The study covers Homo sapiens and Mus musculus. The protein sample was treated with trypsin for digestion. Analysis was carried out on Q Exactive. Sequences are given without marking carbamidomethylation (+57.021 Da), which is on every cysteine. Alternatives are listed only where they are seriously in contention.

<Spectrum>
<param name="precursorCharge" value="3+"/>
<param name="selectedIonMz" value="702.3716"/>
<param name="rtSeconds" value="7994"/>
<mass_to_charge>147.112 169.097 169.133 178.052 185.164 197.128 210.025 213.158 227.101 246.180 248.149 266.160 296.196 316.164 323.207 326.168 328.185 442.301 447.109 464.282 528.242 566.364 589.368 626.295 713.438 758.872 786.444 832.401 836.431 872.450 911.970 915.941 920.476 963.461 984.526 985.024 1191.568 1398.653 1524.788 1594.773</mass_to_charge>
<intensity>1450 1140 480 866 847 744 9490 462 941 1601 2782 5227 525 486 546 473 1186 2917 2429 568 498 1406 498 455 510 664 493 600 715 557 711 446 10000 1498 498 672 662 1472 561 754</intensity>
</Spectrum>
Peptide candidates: {"HKPAFTEEDVLNIFPVVK + a sodium ion in place of a proton (+21.982 Da) (site open)": "weak"}
Observed mass: 2104.093 Da
Marked peaks: 147.112 -> y1, 169.097 -> internal PA, 169.133 -> internal PV-CO, 185.164 -> internal VL-CO, 197.128 -> internal PV, 213.158 -> internal VL, 246.180 -> y2, 248.149 -> b2-H2O, 266.160 -> b2, 296.196 -> internal PVV, 316.164 -> internal PAF, 442.301 -> y4, 589.368 -> y5, 758.872 -> b13²⁺, 832.401 -> b14²⁺, 836.431 -> y14²⁺, 911.970 -> y16-NH3²⁺, 920.476 -> y16²⁺, 984.526 -> y17²⁺, 985.024 -> y17²⁺ M+1, 1524.788 -> y13